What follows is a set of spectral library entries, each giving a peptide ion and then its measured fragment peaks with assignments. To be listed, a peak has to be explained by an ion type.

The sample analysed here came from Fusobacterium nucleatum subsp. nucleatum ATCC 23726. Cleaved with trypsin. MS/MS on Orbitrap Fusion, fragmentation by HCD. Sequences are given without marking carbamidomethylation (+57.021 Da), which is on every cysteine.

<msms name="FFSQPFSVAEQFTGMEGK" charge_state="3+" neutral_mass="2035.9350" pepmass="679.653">
<Mz>204.13 267.15 295.14 314.15 315.17 332.16 333.18 363.17 431.23 464.22 510.24 521.24 622.29 631.31 769.36 823.38 879.41 880.39 897.42 1008.44 1026.45 1097.50</Mz>
<relInt>59.6 100.0 61.5 44.9 40.7 29.5 28.3 10.9 10.9 22.4 24.8 71.4 91.9 12.4 68.3 17.4 12.9 37.1 22.9 13.6 26.5 29.5</relInt>
<label>"y2+" "a2+" "b2+" "internal PFS-H2O" "y3-H2O+" "internal PFS" "y3+" "internal FSQ" "internal PFSV" "y4+" "b4+" "y5+" "y6+" "internal PFSVAE" "y7+" "b7-H2O+" "y8-H2O+" "y8-NH3+" "y8+" "y9-H2O+" "y9+" "y10+"</label>
</msms>
Reliability: 0.99

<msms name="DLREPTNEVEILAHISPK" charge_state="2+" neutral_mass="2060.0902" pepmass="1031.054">
<Mz>181.11 185.09 199.18 201.12 209.10 223.16 226.16 227.18 229.12 244.09 244.17 251.15 322.19 331.20 338.18 385.22 409.22 444.28 514.26 581.34 583.77 592.29 648.83 652.38 705.37 809.42 865.96 900.47 900.97 909.48 955.45 973.54 1022.05 1054.52 1183.56 1296.65 1332.72 1381.73 1409.72 1452.77 1480.77 1589.84 1617.83 1702.92 1730.91</Mz>
<relInt>6.4 7.9 12.7 13.8 5.9 6.2 5.8 10.9 17.5 7.8 29.4 7.7 8.6 54.1 12.6 9.5 7.0 15.2 12.7 19.9 6.0 29.2 20.4 12.2 8.7 35.3 11.7 7.3 10.3 27.7 13.3 26.7 12.7 8.0 52.0 29.1 6.8 13.1 25.7 22.9 100.0 5.7 18.0 13.3 9.7</relInt>
<label>"internal AH-CO" "internal SP" "internal IL-CO" "a2+" "internal AH" "internal HI-CO" "y2-H2O+" "internal IL" "b2+" "internal NE" "y2+" "internal HI" "internal LAH" "y3+" "internal HIS" "b3+" "internal AHIS" "y4+" "b4+" "y5+" "b10-NH3++" "b10++" "b11++" "y6+" "b12++" "b14++" "b15++" "b16-H2O++" "b16-H2O++ M+1" "b16++" "b8+" "y17++" "precursor-H2O++" "b9+" "b10+" "b11+" "y12-NH3+" "a12+" "b12+" "a13+" "b13+" "a14+" "b14+" "a15+" "b15+"</label>
</msms>
Reliability: 0.99